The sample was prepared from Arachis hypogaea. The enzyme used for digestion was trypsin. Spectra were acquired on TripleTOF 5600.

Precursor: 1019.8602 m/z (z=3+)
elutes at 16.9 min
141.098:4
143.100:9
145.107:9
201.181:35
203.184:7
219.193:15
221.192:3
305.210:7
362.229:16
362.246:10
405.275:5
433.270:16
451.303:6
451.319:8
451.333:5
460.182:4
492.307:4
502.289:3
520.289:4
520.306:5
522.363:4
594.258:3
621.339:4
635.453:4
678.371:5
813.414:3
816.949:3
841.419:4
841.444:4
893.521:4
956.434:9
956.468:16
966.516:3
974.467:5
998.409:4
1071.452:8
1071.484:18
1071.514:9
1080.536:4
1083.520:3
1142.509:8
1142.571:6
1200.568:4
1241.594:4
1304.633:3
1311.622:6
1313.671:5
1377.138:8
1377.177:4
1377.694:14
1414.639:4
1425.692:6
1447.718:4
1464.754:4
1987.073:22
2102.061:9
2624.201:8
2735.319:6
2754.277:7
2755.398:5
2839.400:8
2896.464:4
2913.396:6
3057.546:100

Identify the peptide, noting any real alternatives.
[iTRAQ8plex]-GASTGYDN[Deamidated]AVALPAGGRGDEEELAK[iTRAQ8plex]
Conf.: very high, 99%

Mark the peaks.
305.210 [whole tag] | 362.229 [b1] | 405.275 [a2] | 433.270 [b2] | 451.319 [y1] | 492.307 [a3] | 502.289 [b3-H2O] | 520.306 [b3] | 522.363 [y2] | 621.339 [b4] | 678.371 [b5] | 841.444 [b6] | 893.521 [y5] | 956.468 [b7] | 1071.484 [b8] | 1142.509 [b9] | 1241.594 [b10] | 1304.633 [y23-NH3++] | 1425.692 [b12] | 1447.718 [y11-NH3] | 1464.754 [y11] | 1987.073 [y17] | 3057.546 [precursor]

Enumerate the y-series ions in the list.
y1, y2, y5, y11 and y17.

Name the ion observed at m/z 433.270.
Assignment for m/z 433.270: b2, i.e. the first 2 residues (GA), charge 1+.